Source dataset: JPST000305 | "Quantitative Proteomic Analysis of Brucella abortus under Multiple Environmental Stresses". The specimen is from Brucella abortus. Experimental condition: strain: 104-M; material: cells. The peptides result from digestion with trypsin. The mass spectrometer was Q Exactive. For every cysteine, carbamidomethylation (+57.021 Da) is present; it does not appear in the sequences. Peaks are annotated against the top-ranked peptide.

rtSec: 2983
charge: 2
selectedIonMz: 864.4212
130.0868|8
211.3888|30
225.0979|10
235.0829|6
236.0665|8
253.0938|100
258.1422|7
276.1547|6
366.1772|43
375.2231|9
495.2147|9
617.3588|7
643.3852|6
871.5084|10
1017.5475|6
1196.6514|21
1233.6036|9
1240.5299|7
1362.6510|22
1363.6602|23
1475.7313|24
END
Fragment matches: {"y2 +EK": 276.1547, "y3 +V": 375.2231, "y5 +EI": 617.3588, "y9": 1017.5475, "y11 +TD": 1233.6036, "y12 +E": 1362.6510, "y13 +L": 1475.7313, "b2 +DH": 253.0938, "b3 +L": 366.1772, "b4 +E": 495.2147, "b11": 1240.5299, "y1-17": 130.0868, "y2-18": 258.1422, "b2-18": 235.0829, "a2": 225.0979, "y12 iso1": 1363.6602}
Potential peptides:
* DHLETDATLDEIVEK (confidence 0.99)
PTMs: none
Chemical formula: C73H118N18O30
Intensity explained: 80%
Bonds covered: 8 of 14
Protein: Phenylalanine--tRNA ligase beta subunit (pheT, Q57AD9)
Protein positions: 10-24
Protein's organism: Brucella abortus
Order taken from the database: D1-H2, T5-D6, A7-D10, E14-K15